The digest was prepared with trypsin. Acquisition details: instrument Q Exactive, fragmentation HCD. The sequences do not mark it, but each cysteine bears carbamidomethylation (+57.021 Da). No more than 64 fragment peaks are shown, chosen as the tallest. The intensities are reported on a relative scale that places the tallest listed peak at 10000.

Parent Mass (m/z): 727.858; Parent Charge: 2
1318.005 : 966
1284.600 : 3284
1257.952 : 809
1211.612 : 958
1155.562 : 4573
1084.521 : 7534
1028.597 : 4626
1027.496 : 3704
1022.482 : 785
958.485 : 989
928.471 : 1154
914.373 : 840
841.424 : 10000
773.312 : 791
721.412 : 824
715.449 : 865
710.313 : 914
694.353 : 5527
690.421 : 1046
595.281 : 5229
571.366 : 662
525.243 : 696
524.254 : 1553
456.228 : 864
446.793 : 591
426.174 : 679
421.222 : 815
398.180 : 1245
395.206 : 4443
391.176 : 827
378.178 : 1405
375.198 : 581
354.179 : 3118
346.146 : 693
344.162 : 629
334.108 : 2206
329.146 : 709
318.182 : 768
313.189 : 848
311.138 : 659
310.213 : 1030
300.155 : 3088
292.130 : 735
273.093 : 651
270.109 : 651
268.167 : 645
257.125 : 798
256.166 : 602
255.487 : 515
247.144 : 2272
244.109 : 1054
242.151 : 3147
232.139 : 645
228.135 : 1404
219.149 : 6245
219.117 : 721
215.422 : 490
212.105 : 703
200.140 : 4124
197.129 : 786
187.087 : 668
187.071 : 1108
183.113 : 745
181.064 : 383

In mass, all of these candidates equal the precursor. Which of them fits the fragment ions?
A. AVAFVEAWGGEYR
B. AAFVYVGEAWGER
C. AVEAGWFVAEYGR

Option C, AVEAGWFVAEYGR. Matching the b and y ions to the spectrum gives 3 for A, 0 for B and 12 for C.

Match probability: 99%
Marked peaks: 232.139 = y2, 395.206 = y3, 524.254 = y4, 595.281 = y5, 694.353 = y6, 841.424 = y7, 421.222 = y7++, 1027.496 = y8, 1084.521 = y9, 1155.562 = y10, 1284.600 = y11, 300.155 = b3, 378.178 = y3-NH3, 219.149 = int. FV-CO, 244.109 = int. GW, 247.144 = int. FV, 318.182 = int. FVA, 391.176 = int. GWF